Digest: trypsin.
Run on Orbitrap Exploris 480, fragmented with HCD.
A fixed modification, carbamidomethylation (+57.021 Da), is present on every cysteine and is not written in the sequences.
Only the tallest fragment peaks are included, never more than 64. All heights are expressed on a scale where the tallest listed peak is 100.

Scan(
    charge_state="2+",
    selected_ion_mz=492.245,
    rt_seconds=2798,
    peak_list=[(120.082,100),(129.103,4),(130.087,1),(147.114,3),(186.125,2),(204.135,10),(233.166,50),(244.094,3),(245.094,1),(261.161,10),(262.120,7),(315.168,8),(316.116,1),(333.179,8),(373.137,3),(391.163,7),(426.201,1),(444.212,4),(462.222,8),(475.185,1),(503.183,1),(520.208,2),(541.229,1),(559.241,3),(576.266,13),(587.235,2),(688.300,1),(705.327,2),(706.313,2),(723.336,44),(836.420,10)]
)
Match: FLFNEEGK [high, 99%]
PTMs: none | Chemical formula: C46H66N10O14 | Calculated mass: 982.4760 Da | Explained intensity: 97% | Specificity: one end was not made by the enzyme | Order not shown by the fragments: none
Interpreted peaks:
immonium F: 120.082
y1-H2O: 129.103
y1-NH3: 130.087
y1: 147.114
y2-H2O: 186.125
y2: 204.135
a2: 233.166
internal-NE: 244.094
b2: 261.161
internal-FN: 262.120
y3-H2O: 315.168
internal-EEG: 316.116
y3: 333.179
internal-NEE: 373.137
internal-FNE: 391.163
y4-H2O: 444.212
y4: 462.222
internal-FNEE: 520.208
y5-NH3: 559.241
y5: 576.266
y6-H2O: 705.327
y6-NH3: 706.313
y6: 723.336
y7: 836.420